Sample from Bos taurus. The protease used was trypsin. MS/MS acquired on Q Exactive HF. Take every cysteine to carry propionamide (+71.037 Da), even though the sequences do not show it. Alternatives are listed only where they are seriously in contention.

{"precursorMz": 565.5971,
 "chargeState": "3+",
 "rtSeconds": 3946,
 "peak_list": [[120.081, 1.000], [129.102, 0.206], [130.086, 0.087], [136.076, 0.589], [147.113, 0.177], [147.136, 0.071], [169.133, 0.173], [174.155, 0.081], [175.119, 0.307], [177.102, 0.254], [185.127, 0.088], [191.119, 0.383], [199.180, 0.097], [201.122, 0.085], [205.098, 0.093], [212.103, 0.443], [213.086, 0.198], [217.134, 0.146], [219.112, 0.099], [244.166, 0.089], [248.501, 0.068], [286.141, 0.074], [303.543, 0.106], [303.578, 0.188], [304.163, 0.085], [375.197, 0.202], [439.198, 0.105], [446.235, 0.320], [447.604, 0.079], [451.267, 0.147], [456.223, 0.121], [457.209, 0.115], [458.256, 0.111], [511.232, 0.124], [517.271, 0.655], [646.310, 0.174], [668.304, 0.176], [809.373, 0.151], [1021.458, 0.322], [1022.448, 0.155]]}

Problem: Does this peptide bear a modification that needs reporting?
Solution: No, nothing to report.

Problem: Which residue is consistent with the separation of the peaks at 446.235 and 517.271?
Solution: A gap of 71.036 fits alanine (A), residue mass 71.037.

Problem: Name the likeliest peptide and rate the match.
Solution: AFPNPFPDYEAAAER
Confidence: 99%

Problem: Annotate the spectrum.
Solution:
120.081  imm. F
517.271  y5
136.076  imm. Y
212.103  internal PN
191.119  a2
1021.458  y9
446.235  y4
175.119  y1
375.197  y3
213.086  internal PD
668.304  internal PNPFPD
646.310  y6
809.373  y7
511.232  y9^2
456.223  internal FPNP
457.209  internal PFPD
219.112  b2
304.163  y2

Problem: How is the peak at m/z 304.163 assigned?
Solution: The peak at m/z 304.163 is assigned to y2, which represents the last 2 residues (ER), charge 1+.